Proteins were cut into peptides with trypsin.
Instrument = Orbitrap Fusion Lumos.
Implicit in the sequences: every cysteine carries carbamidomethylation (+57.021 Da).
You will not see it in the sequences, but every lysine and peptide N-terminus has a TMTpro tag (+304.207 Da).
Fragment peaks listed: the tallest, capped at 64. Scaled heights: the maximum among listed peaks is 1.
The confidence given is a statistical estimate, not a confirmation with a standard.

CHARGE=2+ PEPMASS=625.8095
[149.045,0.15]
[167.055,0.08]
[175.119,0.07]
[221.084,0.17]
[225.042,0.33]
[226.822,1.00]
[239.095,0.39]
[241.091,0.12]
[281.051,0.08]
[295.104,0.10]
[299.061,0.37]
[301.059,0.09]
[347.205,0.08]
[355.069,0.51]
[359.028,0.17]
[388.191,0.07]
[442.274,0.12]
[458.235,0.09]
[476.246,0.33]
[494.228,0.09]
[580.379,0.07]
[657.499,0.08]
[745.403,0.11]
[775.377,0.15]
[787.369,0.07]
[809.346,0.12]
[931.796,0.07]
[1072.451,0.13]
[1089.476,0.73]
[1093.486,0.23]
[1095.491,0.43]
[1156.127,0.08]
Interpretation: HMSDETAR
Confidence in the match: high
Runners-up: none
Elemental formula: C44[13C]7H84N14[15N]2O18S
Calculated mass: 1249.6046 Da
Cleavages seen: 4 of 7
Residues whose order the peaks leave open: M2-D4, T6-A7
Fragment assignments:
[149.045,0.15] = ?
[167.055,0.08] = ?
[175.119,0.07] = y(1)
[221.084,0.17] = ?
[225.042,0.33] = ?
[226.822,1.00] = ?
[239.095,0.39] = ?
[241.091,0.12] = ?
[281.051,0.08] = ?
[295.104,0.10] = ?
[299.061,0.37] = ?
[301.059,0.09] = ?
[347.205,0.08] = y(3)
[355.069,0.51] = ?
[359.028,0.17] = ?
[388.191,0.07] = b(4)²⁺
[442.274,0.12] = b(1)
[458.235,0.09] = y(4)-H2O
[476.246,0.33] = y(4)
[494.228,0.09] = b(6)-H2O²⁺
[580.379,0.07] = ?
[657.499,0.08] = ?
[745.403,0.11] = ?
[775.377,0.15] = b(4)
[787.369,0.07] = ?
[809.346,0.12] = y(7)
[931.796,0.07] = ?
[1072.451,0.13] = ?
[1089.476,0.73] = ?
[1093.486,0.23] = ?
[1095.491,0.43] = ?
[1156.127,0.08] = ?